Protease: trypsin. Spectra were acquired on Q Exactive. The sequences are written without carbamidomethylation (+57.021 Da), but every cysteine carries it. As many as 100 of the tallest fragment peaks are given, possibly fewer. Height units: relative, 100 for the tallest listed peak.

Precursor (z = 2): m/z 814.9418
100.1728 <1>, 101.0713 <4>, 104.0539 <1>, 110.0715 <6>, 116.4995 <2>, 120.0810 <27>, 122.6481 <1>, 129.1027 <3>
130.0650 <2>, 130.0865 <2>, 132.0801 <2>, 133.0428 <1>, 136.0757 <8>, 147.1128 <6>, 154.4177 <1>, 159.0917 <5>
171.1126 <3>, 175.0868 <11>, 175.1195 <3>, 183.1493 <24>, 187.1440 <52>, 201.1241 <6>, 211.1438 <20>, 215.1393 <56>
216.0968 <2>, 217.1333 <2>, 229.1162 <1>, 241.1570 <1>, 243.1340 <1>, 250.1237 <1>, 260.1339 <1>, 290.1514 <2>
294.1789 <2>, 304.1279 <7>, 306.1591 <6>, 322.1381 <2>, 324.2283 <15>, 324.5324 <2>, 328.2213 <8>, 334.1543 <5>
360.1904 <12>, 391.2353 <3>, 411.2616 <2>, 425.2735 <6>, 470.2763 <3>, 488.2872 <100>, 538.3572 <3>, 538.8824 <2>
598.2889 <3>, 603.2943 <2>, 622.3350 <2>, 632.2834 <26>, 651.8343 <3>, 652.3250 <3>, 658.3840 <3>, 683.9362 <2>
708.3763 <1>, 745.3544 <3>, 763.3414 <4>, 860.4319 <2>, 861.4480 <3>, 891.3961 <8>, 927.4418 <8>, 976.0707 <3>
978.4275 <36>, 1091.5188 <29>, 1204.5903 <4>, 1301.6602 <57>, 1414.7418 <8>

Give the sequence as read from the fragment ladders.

The neutral mass calculated from the precursor m/z 814.9418 and charge 2+ is 1627.869 Da.

From a start of water plus a proton (19.018), the y ions read from the C-terminal end:
y1 147.1128: +128.0950 = K
y2 294.1789: +147.0661 = F
y3 391.2353: +97.0564 = P
y4 488.2872: +97.0519 = P
y6 763.3414: +275.0542 = a gap that could be C(+57.02) + D
y7 891.3961: +128.0547 = Q
y8 978.4275: +87.0314 = S
y9 1091.5188: +113.0913 = L/I
y10 1204.5903: +113.0715 = L/I
y11 1301.6602: +97.0699 = P
y12 1414.7418: +113.0816 = L/I
What remains between the final y ion and the whole peptide (MH+)? 214.13 = a gap that could be L/I + T

The b ions, taken from the N-terminus, build up from a proton (1.007):
b2 215.1393: +214.1320 = a gap that could be L/I + T
b3 328.2213: +113.0820 = L/I
b4 425.2735: +97.0522 = P
b5 538.3572: +113.0837 = L/I

Sequence with mass gaps: [gap 214.1320]LPLLSQ[gap 275.0542]PPFK. Read L as L or I.

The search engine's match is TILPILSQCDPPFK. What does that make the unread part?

Gap 214.1320 -> TI (214.132)
Gap 275.0542 -> C[Carbamidomethyl]D (275.058)
Its calculated mass is 1627.864 Da, and the precursor gives 1627.869.

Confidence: confident, 99%
Labelled peaks: 101.0713 imm(Q), 120.0810 imm(F), 129.1027 y1-H2O, 130.0865 y1-NH3, 133.0428 imm(C(cam)), 147.1128 y1, 183.1493 internal LP-CO, 187.1440 a2, 201.1241 internal LS, 211.1438 internal LP, 215.1393 b2, 216.0968 internal SQ, 294.1789 y2, 324.2283 internal ILP, 328.2213 b3, 391.2353 y3, 411.2616 internal PILS, 425.2735 b4, 470.2763 y4-H2O, 488.2872 y4, 538.3572 b5, 763.3414 y6, 891.3961 y7, 978.4275 y8, 1091.5188 y9, 1204.5903 y10, 1301.6602 y11, 1414.7418 y12